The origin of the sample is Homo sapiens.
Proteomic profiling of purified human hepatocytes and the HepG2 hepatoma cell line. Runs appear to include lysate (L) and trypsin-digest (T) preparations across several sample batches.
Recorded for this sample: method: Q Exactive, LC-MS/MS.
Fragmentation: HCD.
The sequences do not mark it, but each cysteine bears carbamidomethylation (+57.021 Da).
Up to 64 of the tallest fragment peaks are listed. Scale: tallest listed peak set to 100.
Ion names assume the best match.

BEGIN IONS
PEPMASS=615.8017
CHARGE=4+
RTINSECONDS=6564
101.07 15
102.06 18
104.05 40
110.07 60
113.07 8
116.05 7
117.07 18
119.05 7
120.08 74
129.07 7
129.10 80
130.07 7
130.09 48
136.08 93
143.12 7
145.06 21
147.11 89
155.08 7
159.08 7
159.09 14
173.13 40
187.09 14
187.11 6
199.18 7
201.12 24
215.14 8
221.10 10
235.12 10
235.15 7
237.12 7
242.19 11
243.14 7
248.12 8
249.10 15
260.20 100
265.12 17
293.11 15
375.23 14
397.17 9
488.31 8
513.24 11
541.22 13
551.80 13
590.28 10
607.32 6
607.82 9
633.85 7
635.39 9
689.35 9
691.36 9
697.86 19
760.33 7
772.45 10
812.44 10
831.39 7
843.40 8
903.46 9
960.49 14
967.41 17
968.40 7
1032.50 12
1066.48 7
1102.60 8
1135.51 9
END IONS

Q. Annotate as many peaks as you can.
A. 147.11 = y1 +K, 260.20 = y2 +I, 375.23 = y3 +D, 488.31 = y4 +I, 635.39 = y5 +F, 772.45 = y6 +H, 1102.60 = y9 +TTQ, 551.80 = y9(2+), 697.86 = y11(2+) +YE, 960.49 = y18(2+), 145.06 = b2 +SG, 541.22 = b5 +MQH, 967.41 = b11, 1066.48 = b12 +V, 129.10 = y1-H2O, 130.09 = y1-NH3, 242.19 = y2-H2O, 607.32 = y10-H2O(2+), 607.82 = y10-NH3(2+), 689.35 = y11-NH3(2+), 117.07 = a2, 129.07 = int AG, 155.08 = int PG, 159.08 = int SA, 235.12 = int HP, 265.12 = int YE-CO, 293.11 = int YE, 397.17 = int MQH, 101.07 = imm(Q), 102.06 = imm(E), 104.05 = imm(M), 110.07 = imm(H), 120.08 = imm(F), 136.08 = imm(Y)

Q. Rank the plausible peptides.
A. SGMQHPGSAGGVYETTQHFIDIK
Confidence: near certain, 99%
Also possible: none close